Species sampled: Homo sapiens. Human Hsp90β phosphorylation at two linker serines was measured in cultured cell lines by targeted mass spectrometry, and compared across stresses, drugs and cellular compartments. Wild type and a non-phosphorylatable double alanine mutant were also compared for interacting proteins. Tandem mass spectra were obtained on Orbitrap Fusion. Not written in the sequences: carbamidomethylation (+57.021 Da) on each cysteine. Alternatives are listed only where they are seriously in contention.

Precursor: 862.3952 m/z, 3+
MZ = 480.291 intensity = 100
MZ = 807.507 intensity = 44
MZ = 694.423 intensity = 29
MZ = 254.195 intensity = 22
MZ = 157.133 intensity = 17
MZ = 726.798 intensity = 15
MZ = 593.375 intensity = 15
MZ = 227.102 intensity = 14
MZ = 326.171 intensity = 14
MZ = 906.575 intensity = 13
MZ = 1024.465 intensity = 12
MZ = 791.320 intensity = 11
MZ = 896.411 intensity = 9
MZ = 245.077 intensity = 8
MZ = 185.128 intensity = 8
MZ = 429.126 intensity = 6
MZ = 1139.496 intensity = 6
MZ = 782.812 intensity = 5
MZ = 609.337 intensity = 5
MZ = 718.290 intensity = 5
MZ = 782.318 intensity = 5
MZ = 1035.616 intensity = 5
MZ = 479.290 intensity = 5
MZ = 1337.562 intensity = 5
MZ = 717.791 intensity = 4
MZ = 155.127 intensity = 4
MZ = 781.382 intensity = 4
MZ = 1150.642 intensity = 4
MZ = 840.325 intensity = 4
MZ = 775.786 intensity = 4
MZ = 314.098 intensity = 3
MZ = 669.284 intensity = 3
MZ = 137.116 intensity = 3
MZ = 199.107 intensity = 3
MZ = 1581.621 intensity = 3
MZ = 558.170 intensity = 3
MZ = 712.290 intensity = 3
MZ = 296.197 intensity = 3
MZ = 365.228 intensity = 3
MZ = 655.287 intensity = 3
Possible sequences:
  ALSSLHGDDQDS(ph)EDEVLTIPEVK(+8) 99%
Molecular formula: C99[13C]6H170N25[15N]2O46P | Monoisotopic mass: 2584.1673 Da | Precursor mass error: -1.4 ppm | Share of listed intensity explained: 89% | Bonds covered: 15 of 22 | Source protein: Cation-independent mannose-6-phosphate receptor (IGF2R, P11717) | Taxon: Homo sapiens
Matched peaks: y1-H2O 137.116; y1 155.127; a2 157.133; b2 185.128; internal PE-CO 199.107; internal PE 227.102; internal ED 245.077; y2 254.195; internal PEV 326.171; y3-H2O 365.228; y4 480.291; y5 593.375; b6 609.337; b13-H3PO4^2 669.284; y6 694.423; b14-H3PO4^2 726.798; b14^2 775.786; b8 781.382; b15-H3PO4^2 791.320; y7 807.507; b9 896.411; y8 906.575; b10 1024.465; y9 1035.616; b11 1139.496; y10 1150.642; b13-H3PO4 1337.562; b15-H3PO4 1581.621